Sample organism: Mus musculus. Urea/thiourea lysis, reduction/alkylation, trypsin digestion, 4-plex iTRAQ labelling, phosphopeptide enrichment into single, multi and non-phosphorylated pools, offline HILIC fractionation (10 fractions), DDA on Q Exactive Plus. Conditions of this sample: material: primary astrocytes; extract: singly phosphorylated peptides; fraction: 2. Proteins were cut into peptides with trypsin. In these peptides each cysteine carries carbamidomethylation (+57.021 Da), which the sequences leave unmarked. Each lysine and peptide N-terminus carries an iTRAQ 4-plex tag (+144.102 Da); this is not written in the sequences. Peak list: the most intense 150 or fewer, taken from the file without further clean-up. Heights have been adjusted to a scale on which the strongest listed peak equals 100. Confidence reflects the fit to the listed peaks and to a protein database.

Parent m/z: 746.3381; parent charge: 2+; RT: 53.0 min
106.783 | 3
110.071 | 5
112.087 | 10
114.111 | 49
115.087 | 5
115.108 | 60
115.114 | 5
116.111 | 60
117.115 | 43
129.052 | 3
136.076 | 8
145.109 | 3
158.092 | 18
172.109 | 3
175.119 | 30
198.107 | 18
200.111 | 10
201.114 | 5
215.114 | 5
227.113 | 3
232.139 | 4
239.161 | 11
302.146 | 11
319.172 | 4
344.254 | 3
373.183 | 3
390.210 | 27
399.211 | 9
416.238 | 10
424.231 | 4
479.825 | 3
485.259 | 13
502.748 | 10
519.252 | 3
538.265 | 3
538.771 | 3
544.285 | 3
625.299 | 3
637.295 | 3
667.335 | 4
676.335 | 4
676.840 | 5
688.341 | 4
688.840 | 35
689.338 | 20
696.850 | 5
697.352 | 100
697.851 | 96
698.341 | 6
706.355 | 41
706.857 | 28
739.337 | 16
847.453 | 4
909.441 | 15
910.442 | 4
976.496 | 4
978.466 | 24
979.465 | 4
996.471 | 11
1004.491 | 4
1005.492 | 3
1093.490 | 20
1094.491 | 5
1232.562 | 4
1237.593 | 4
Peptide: RDS[Phospho]GLGYEASGR (almost certain, 99%)
Mods: phosphorylation on S3 | Calculated mass: 1490.6637 Da | Matched intensity: 72% | Backbone bonds with an ion: 8 of 11 | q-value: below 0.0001 | Protein match: LIM domain-containing protein 1 (Limd1, Q9QXD8) | Residues: 306-317 | Organism: Mus musculus | Residues the ladder does not order: R1-D2, G4-L5, G6-Y7
Ion assignments:
112.087: immonium R-17
114.111: tag reporter
115.108: tag reporter
115.114: tag reporter
116.111: tag reporter
117.115: tag reporter
136.076: immonium Y
145.109: cleaved tag
158.092: y1-17
175.119: y1
215.114: y2-17
232.139: y2
302.146: y3-17
319.172: y3
373.183: y4-17
390.210: y4
399.211: b2-17
416.238: b2
485.259: b3-98
502.748: b8-98^2+
519.252: y5
538.265: b9-98^2+
538.771: b9-98^2+ iso1
697.352: precursor-98^2+
697.851: precursor-98^2+ iso1
739.337: y7
909.441: y9
910.442: y9 iso1
978.466: y10-98
979.465: y10-98 iso1
1004.491: b8-98
1005.492: b8-98 iso1
1093.490: y11-98
1094.491: y11-98 iso1